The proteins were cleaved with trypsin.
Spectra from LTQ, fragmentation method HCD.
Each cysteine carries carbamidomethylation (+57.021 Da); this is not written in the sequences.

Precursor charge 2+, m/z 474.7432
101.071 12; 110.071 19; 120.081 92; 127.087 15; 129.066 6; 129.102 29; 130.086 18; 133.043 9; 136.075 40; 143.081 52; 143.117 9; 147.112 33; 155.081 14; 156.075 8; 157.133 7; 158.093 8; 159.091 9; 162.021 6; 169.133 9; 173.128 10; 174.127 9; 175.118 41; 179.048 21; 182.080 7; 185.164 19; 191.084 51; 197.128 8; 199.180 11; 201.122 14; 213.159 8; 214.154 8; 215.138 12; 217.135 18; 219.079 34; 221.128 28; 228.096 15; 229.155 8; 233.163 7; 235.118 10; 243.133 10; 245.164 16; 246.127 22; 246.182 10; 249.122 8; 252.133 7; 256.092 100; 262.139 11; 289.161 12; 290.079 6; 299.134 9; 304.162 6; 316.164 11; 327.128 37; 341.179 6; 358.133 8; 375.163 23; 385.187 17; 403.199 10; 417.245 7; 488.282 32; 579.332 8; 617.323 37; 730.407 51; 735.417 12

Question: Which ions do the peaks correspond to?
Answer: 175.118 = y1 | 304.162 = y2 | 417.245 = y3 | 488.282 = y4 | 617.323 = y5 | 730.407 = y6 | 219.079 = b2 | 158.093 = y1-NH3 | 191.084 = a2

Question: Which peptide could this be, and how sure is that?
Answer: SMLEAIER, probability 99%